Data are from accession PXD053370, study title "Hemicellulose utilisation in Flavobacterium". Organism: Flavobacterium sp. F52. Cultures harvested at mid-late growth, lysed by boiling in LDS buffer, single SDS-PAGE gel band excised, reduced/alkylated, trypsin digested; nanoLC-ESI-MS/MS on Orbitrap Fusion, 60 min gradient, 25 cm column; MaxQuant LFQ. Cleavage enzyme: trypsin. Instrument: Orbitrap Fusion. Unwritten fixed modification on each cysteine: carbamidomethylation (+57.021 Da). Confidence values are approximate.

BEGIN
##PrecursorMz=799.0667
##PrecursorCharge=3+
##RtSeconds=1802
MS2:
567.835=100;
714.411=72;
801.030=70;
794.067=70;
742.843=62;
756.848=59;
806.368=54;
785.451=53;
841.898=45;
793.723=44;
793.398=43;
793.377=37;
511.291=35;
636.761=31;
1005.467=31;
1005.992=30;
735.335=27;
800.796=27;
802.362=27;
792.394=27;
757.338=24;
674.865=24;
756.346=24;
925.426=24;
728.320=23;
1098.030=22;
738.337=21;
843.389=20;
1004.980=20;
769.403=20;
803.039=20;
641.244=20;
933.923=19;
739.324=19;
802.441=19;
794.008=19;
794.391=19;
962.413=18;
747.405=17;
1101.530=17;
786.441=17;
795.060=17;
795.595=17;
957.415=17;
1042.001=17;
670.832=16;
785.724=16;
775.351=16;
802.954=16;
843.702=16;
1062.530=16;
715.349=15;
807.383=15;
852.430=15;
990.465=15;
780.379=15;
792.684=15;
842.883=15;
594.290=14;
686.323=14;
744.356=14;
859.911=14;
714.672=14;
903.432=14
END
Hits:
#1 GRFDQIGENEDLHVAPSAALAGK 0.90
PTMs: none | Molecular formula: C103H163N31O35 | Calculated monoisotopic mass: 2394.1928 Da | Precursor mass error: -6.1 ppm | Observed mass: 2394.178 Da
Ions assigned:
y8: 714.41
y9: 785.45
y11 2+: 511.29
y12 2+: 567.84
b8: 903.43
b13 2+: 756.35
prec-NH3 3+: 793.40